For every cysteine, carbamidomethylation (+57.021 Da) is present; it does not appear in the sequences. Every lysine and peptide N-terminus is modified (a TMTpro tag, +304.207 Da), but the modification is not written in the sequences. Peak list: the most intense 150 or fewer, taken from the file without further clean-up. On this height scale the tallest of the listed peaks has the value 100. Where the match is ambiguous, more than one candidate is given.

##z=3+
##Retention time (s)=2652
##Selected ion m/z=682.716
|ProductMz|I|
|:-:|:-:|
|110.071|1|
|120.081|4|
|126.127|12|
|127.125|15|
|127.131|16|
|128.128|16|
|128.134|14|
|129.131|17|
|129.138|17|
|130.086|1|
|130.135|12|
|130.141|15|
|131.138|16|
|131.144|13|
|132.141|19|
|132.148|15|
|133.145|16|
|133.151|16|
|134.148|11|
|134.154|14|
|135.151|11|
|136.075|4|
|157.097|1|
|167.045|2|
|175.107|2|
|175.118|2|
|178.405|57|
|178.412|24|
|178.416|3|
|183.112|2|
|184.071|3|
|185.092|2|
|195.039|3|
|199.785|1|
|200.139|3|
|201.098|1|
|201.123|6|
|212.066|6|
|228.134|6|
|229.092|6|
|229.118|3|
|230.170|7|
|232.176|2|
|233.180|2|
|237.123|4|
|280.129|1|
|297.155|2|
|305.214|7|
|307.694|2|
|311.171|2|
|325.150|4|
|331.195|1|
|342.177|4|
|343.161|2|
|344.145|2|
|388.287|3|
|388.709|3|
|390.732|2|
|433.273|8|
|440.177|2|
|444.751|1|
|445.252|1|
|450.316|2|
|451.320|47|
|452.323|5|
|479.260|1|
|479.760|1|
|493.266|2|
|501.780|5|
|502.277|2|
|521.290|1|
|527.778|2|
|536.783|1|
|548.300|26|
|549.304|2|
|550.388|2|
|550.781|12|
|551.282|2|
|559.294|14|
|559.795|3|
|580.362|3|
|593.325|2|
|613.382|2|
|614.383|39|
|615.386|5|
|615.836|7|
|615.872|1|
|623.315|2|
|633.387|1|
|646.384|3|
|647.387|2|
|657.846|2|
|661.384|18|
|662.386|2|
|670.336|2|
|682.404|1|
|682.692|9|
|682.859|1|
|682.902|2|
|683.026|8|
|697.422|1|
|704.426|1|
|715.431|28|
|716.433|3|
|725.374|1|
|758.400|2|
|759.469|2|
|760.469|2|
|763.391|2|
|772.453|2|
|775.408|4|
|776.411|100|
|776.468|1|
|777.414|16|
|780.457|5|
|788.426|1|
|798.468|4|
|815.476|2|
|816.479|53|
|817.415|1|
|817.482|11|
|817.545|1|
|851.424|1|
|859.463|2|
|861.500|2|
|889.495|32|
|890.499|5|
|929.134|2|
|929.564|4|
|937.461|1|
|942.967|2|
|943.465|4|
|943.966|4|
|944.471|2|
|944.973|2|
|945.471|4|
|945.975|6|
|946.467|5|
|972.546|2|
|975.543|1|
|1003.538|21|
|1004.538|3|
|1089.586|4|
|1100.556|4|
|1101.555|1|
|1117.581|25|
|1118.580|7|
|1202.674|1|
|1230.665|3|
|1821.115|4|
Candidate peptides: {"QDLDINNITTYK": "very high, 99%"}
Mods: only the fixed ones; Formula: C78[13C]14H150N18[15N]4O29; Intensity explained: 71%; Cleavages seen: 11 of 11; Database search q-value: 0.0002; Protein match: Calbindin (CALB1, P05937); Position in protein: 224-235; Taxon: Homo sapiens; Observed mass: 2045.126 Da
Fragment ions: 451.32 (y1), 614.38 (y2), 307.69 (y2++), 715.43 (y3), 816.48 (y4), 929.56 (y5), 433.27 (b1), 548.30 (b2), 661.38 (b3), 776.41 (b4), 889.50 (b5), 1003.54 (b6), 1117.58 (b7), 1230.67 (b8), 697.42 (y3-H2O), 798.47 (y4-H2O), 758.40 (b4-H2O), 1100.56 (b7-NH3), 633.39 (a3), 861.50 (a5), 975.54 (a6), 1089.59 (a7), 1202.67 (a8), 200.14 (IN-CO internal), 201.10 (NN-CO internal), 201.12 (DL-CO internal), 228.13 (IN internal), 229.09 (NN internal), 229.12 (DL internal), 342.18 (INN internal), 343.16 (DIN internal), 344.15 (DLD internal), 136.08 (immonium Y), 305.21 (tag ion), 126.13 (tag reporter), 127.13 (tag reporter), 127.13 (tag reporter), 128.13 (tag reporter), 128.13 (tag reporter), 129.13 (tag reporter), 129.14 (tag reporter), 130.14 (tag reporter), 130.14 (tag reporter), 131.14 (tag reporter), 131.14 (tag reporter), 132.14 (tag reporter), 132.15 (tag reporter), 133.15 (tag reporter), 133.15 (tag reporter), 134.15 (tag reporter), 134.15 (tag reporter), 135.15 (tag reporter), 452.32 (y1 isotope), 549.30 (b2 isotope), 615.39 (y2 isotope), 662.39 (b3 isotope), 716.43 (y3 isotope), 777.41 (b4 isotope), 817.48 (y4 isotope), 890.50 (b5 isotope), 1004.54 (b6 isotope), 1101.56 (b7-NH3 isotope), 1118.58 (b7 isotope)

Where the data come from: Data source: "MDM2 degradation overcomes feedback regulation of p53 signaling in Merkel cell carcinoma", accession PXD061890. Taxon: Homo sapiens. Peptides were generated by digestion with trypsin. The peptide ions were fragmented by HCD; the mass spectrometer was Orbitrap Fusion Lumos.